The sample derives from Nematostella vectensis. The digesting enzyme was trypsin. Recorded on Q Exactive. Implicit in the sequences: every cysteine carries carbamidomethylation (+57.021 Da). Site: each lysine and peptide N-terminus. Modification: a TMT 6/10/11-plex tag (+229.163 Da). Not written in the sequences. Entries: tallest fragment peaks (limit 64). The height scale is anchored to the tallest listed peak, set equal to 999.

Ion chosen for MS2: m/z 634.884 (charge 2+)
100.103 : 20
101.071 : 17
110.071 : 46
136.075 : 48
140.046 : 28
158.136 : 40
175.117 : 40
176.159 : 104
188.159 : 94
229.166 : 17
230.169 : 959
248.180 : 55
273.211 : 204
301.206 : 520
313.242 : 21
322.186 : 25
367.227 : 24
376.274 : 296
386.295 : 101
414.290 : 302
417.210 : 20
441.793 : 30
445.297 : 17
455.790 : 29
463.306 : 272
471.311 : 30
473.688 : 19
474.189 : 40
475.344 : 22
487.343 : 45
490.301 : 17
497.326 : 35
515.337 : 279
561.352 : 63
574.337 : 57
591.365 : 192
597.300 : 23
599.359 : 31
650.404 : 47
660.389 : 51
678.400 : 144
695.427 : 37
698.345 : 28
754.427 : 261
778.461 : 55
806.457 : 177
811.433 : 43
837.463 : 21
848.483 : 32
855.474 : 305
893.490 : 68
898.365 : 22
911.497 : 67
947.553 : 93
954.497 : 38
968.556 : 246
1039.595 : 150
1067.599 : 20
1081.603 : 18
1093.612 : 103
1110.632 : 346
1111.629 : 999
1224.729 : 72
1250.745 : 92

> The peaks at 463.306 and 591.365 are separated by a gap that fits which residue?
Between the peaks lies a gap of 128.059, matching glutamine (Q), for which the residue mass is 128.059.

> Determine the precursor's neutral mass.
M = (m/z − 1.00728) × 2 = 1267.753 Da.

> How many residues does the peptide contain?
The peptide has 7 residues.

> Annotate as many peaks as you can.
376.274 y1 | 463.306 y2 | 591.365 y3 | 754.427 y4 | 855.474 y5 | 968.556 y6 | 301.206 b1 | 414.290 b2 | 515.337 b3 | 678.400 b4 | 806.457 b5 | 893.490 b6 | 445.297 y2-H2O | 574.337 y3-NH3 | 837.463 y5-H2O | 497.326 b3-H2O | 660.389 b4-H2O | 273.211 a1 | 386.295 a2 | 487.343 a3 | 650.404 a4 | 778.461 a5 | 101.071 imm(Q) | 136.075 imm(Y) | 230.169 tag ion

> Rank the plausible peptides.
ALTYQSK
Certainty: very strong, 99%

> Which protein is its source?
t-SNARE coiled-coil homology domain-containing protein (NEMVEDRAFT_v1g235418, A7SG06), residues 263 to 269.

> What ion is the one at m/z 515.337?
m/z 515.337 corresponds to b3, i.e. the first 3 residues (ALT), charge 1+.

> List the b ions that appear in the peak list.
b1, b2, b3, b4, b5 and b6.

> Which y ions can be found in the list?
y1, y2, y3, y4, y5 and y6.